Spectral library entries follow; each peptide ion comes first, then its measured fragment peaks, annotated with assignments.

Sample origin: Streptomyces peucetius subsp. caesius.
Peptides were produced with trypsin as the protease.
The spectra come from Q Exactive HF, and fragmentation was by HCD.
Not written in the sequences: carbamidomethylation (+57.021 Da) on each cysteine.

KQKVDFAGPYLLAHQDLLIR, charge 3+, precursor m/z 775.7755
169.097 14
173.128 18
175.086 10
175.119 61 y1
191.118 34 internal FA-CO
205.098 16
215.138 11
219.113 14 internal FA
222.124 22
232.141 24
233.129 37 internal PY-CO
235.108 13
239.150 53 b2-H2O
240.134 57 b2-NH3
257.161 26 b2
261.124 24 internal PY
301.504 21
310.178 16
318.147 11 internal GPY
334.154 18
407.229 100
447.762 26 y7++
466.315 13 b4-H2O
483.284 11 y8++
514.372 57 y4
567.803 11 b10++
593.305 29
624.341 13 b11++
629.401 25 y5
690.396 13 y18+++
726.425 15 y12++
727.411 12
740.395 12
754.937 20 y13++
755.436 22 y13++ isotope
757.457 59 y6
758.473 14
758.895 13
766.925 12
790.452 11 y14++
790.959 15 y14++ isotope
819.442 21
839.454 12
863.988 17 y15++
864.476 19
894.518 91 y7
921.499 21 y16++
965.557 87 y8
967.555 13
969.497 10
971.034 21 y17++
985.533 13
986.538 16
1035.089 27 y18++
1078.641 66 y9
1191.715 21 y10
1247.692 11 b11
1318.696 11
1319.698 11
1431.802 11 b13
1451.854 19 y12
1452.823 18
1508.861 29 y13
1579.911 14 y14
Posterior probability: 0.99